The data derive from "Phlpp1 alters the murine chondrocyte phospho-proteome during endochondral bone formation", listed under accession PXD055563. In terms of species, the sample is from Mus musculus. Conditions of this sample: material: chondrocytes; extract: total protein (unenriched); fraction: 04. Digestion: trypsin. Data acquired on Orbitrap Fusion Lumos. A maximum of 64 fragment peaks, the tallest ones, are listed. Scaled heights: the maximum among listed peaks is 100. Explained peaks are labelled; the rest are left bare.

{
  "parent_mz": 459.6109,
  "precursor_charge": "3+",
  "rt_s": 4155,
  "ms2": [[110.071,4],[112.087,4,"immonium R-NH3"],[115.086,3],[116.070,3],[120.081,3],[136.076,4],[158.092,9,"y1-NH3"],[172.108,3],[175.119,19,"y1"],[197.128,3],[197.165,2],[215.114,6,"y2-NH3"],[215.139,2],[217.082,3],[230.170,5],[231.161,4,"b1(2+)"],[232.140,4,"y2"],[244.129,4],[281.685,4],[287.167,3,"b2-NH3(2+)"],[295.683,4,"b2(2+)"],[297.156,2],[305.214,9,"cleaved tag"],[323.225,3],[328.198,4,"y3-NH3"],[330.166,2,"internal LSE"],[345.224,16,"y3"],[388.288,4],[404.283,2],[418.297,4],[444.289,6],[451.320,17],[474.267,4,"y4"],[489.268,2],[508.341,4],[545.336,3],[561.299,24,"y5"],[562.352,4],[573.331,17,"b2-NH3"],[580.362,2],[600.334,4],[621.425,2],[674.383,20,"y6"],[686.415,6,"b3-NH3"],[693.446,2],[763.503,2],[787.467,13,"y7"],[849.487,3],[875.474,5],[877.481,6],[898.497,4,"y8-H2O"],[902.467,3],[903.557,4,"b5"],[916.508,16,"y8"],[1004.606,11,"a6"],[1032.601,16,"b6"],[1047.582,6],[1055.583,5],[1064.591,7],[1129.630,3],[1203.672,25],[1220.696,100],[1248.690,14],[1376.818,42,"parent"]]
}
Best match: [TMTpro]-REILSELGR
How sure: secure, 99%
Theoretical neutral mass: 1375.8108 Da
Mass error: +0.0 ppm
Matched intensity: 48%
Measured neutral mass: 1375.811 Da
Order taken from the database: none